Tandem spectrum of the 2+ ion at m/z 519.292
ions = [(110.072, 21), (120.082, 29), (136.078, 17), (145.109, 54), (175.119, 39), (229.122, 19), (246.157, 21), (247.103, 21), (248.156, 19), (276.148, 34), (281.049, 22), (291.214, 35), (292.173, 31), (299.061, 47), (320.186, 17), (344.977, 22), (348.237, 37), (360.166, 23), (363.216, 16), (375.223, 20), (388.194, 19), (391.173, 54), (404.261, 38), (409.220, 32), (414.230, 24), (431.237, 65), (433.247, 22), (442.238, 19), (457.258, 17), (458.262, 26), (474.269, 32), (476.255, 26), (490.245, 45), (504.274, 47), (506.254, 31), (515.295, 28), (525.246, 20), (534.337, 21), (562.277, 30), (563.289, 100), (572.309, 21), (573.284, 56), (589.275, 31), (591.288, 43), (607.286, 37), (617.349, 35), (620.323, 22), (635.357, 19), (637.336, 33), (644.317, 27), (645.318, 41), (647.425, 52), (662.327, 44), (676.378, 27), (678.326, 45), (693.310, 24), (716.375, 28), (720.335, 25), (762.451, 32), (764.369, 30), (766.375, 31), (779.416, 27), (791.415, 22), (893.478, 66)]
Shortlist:
1. [+144.1021]-MDILFVR: 99%
Backbone bonds with an ion: 5 of 6
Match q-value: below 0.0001
Matched peaks:
175.12  y1
534.34  y4
647.43  y5
762.45  y6
276.15  b1
391.17  b2
617.35  b4
248.16  a1
120.08  immonium F
145.11  cleaved tag

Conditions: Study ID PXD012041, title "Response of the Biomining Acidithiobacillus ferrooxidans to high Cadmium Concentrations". Biological source: Acidithiobacillus ferrooxidans ATCC 53993. Conditions of this sample: strain: ATCC 53993; material: cells; itraq mix: control (114), adapted to 100 mM CdSO4 (115), 60 min shock in 75 mM CdSO4 (116). Proteolysis was carried out with trypsin. The experiment used TripleTOF 5600 as its mass spectrometer.